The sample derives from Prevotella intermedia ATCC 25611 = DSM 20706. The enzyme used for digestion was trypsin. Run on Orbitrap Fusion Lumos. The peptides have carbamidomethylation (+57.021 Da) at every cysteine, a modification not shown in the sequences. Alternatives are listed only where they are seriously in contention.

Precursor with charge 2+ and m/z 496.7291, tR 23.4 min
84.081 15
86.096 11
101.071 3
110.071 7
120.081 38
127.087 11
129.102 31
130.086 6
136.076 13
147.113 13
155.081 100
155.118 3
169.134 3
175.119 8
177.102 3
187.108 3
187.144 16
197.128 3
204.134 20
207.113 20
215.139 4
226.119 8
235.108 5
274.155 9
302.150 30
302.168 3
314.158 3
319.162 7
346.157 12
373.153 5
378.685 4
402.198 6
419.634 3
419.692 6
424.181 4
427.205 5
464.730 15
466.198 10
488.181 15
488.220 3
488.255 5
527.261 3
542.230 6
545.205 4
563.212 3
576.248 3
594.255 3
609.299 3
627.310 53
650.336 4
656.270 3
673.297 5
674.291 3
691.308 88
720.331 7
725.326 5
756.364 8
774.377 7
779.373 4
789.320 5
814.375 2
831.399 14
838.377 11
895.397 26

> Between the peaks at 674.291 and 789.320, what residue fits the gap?
The separation is 115.029, consistent with aspartate (D) at residue mass 115.027.

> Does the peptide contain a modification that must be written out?
Yes. Modification(s): oxidation on M6.

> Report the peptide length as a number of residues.
The peptide is 9 residues long.

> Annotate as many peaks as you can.
| m/z | ion |
|---|---|
| 84.081 | K-NH3 immonium |
| 101.071 | Q immonium |
| 120.081 | F immonium |
| 127.087 | a2 |
| 129.102 | y1-H2O |
| 130.086 | y1-NH3 |
| 147.113 | y1 |
| 155.081 | b2 |
| 187.108 | y2-NH3 |
| 204.134 | y2 |
| 226.119 | int PQ |
| 274.155 | a3 |
| 302.150 | b3 |
| 314.158 | y6-CH4SO++ |
| 319.162 | y3 |
| 346.157 | y6++ |
| 373.153 | int PQM[Oxidation] |
| 402.198 | y4-CH4SO |
| 419.692 | y7++ |
| 464.730 | p-CH4SO++ |
| 466.198 | y4 |
| 488.181 | int PQM[Oxidation]D |
| 488.220 | p-NH3++ |
| 527.261 | b5 |
| 545.205 | int PQM[Oxidation]DG |
| 576.248 | y5-H2O |
| 594.255 | y5 |
| 627.310 | y6-CH4SO |
| 673.297 | y6-H2O |
| 674.291 | b6 |
| 691.308 | y6 |
| 725.326 | b7-CH4SO |
| 774.377 | y7-CH4SO |
| 789.320 | b7 |
| 831.399 | y8-CH4SO |
| 838.377 | y7 |
| 895.397 | y8 |

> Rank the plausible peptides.
PGFPQM[Oxidation]DGK (almost certain, 99%)

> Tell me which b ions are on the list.
b2, b3, b5, b6 and b7.

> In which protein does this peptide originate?
Uncharacterized protein (CTI16_06305, A0A0S3UIW9), residues 29 to 37; number of other genes with the same peptide: 3.